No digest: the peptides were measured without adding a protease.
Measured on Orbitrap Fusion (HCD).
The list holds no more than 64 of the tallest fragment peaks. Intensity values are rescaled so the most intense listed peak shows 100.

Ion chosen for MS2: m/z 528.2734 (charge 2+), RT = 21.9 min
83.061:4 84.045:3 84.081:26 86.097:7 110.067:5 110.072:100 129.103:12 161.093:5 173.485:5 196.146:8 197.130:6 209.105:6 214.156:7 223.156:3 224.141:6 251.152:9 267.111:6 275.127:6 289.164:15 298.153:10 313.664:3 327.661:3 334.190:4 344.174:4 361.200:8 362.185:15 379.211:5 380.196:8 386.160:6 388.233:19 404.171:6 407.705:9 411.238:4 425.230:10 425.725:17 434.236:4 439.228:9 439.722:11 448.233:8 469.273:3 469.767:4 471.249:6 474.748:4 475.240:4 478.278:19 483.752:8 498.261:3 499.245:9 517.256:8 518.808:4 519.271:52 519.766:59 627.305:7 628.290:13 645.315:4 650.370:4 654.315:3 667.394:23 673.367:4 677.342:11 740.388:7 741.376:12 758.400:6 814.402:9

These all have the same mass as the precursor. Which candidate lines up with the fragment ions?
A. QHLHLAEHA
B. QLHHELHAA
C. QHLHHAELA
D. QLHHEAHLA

B - QLHHELHAA. Ion matches (b and y): 3 for A, 11 for B, 3 for C and 7 for D.

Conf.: 0.99
Fragment matches:
mz,ion
84.045,immonium E-18
86.097,immonium L/I
110.072,immonium H
161.093,y2
209.105,internal HA
214.156,a2
223.156,internal LH-28
224.141,b2-18
251.152,internal LH
267.111,internal HE
275.127,internal HH
298.153,y3
361.200,b3-18
362.185,b3-17
379.211,b3
380.196,internal HEL
386.160,internal HHE-18
404.171,internal HHE
407.705,y7^2
411.238,y4
439.228,b7-18^2
439.722,b7-17^2
448.233,b7^2
474.748,b8-18^2
475.240,b8-17^2
483.752,b8^2
498.261,b4-18
499.245,b4-17
517.256,internal LHHE
519.271,precursor-18^2
519.766,precursor-17^2
627.305,b5-18
628.290,b5-17
645.315,b5
677.342,y6
740.388,b6-18
741.376,b6-17
758.400,b6
814.402,y7